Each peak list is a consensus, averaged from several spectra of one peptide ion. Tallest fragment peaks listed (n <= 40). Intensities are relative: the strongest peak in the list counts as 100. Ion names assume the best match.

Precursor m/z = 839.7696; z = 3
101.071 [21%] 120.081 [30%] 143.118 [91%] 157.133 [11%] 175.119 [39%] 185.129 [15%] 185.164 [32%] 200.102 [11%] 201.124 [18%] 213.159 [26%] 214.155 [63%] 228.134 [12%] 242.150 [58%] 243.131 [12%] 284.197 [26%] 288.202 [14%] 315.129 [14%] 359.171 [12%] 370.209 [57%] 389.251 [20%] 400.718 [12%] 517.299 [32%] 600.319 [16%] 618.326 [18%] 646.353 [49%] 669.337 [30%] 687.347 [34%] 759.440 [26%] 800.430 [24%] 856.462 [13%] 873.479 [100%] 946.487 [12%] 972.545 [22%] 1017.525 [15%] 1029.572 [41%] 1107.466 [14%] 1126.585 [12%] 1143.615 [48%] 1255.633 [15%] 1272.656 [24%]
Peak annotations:
- y1 +R, 175.119
- y2 +I, 288.202
- y3 +T, 389.251
- y5 +EQ, 646.353
- y6 +L, 759.440
- y7 +N, 873.479
- y8 +V, 972.545
- y9 +G, 1029.572
- y10 +N, 1143.615
- y11 +E, 1272.656
- b2 +[Carbamidomethyl]-LA, 242.150
- b3 +Q, 370.209
- b5 +FT, 618.326
- y7-NH3, 856.462
- y10-NH3, 1126.585
- y11-NH3, 1255.633
- b5-H2O, 600.319
- b6-H2O, 687.347
- b7-H2O, 800.430
- a1, 143.118
- a2, 214.155
- internal AQ, 200.102
- internal SL, 201.124
- internal NL, 228.134
- internal LE, 243.131
- internal QAD, 315.129
- imm. Q, 101.071
- imm. F, 120.081
Best match: [Carbamidomethyl]-LAQFTSLQADLENGVNLEQTIR [99%]
Explained intensity: 79%; Bond coverage: 13 of 21; Protein's organism: Escherichia coli

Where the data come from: Sample source (organism): Escherichia coli. Fragmentation was done with HCD.